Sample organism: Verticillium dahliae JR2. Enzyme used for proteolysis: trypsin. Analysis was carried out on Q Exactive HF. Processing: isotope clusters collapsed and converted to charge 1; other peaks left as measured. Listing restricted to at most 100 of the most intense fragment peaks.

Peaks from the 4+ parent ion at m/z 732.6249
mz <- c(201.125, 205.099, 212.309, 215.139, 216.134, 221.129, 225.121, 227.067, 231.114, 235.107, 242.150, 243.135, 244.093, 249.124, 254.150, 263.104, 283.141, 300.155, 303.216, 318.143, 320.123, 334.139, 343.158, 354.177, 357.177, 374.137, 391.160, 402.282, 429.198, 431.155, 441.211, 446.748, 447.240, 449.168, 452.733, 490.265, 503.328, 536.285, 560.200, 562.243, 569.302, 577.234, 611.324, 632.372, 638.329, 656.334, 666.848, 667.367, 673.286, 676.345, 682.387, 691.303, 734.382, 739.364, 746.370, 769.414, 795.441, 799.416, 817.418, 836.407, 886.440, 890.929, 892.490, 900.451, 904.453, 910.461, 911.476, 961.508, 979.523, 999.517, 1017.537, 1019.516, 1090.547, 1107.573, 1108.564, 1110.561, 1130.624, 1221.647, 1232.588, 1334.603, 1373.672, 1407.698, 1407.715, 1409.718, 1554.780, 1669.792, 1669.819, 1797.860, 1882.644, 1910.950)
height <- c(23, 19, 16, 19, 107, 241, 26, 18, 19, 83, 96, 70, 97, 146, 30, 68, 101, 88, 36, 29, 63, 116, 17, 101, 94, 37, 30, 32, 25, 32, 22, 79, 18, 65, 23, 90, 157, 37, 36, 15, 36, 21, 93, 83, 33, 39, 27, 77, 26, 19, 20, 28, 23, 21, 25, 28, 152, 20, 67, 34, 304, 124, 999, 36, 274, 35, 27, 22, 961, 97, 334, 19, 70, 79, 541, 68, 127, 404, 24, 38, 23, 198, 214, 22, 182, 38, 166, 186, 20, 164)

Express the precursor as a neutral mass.
Multiplying (m/z − 1.00728) by 4 gives a neutral mass of 2926.470 Da.

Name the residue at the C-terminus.
Arginine [R].

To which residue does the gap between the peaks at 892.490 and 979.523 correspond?
Observed difference: 87.033. Matching residue: serine (S). Residue mass: 87.032.

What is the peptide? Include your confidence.
FTSKPGQASLLQDFGELESPYETVKR
ID confidence: firm, 99%
Close rivals: -

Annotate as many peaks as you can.
201.125 (int(SL)), 205.099 (int(FG)), 215.139 (int(EL-CO)), 216.134 (int(SK)), 221.129 (a2), 225.121 (int(EL-H2O)), 231.114 (b2-H2O), 235.107 (int(DF-CO)), 242.150 (int(LQ)), 243.135 (int(EL)), 244.093 (int(QD)), 249.124 (b2), 263.104 (int(DF)), 283.141 (int(PGQ)), 300.155 (int(GEL)), 303.216 (y2), 318.143 (b3-H2O), 320.123 (int(DFG)), 334.139 (int(FGE)), 354.177 (int(PGQA)), 357.177 (int(LQD)), 391.160 (int(QDF)), 402.282 (y3), 429.198 (int(GELE)), 441.211 (int(PGQAS)), 446.748 (y7²⁺), 449.168 (int(DFGE)), 452.733 (b9²⁺), 490.265 (y8²⁺), 503.328 (y4), 611.324 (y10²⁺), 632.372 (y5), 666.848 (y11-H2O²⁺), 795.441 (y6), 799.416 (b8-H2O), 817.418 (b8), 886.440 (b9-H2O), 890.929 (y15-NH3²⁺), 892.490 (y7), 904.453 (b9), 910.461 (b17²⁺), 961.508 (y8-H2O), 979.523 (y8), 999.517 (b10-H2O), 1017.537 (b10), 1090.547 (y9-H2O), 1108.564 (y9), 1130.624 (b11), 1221.647 (y10), 1407.715 (y12), 1554.780 (y13), 1669.819 (y14), 1797.860 (y15), 1910.950 (y16)

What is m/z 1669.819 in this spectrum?
Assignment for m/z 1669.819: y14, i.e. the last 14 residues (DFGELESPYETVKR), charge 1+.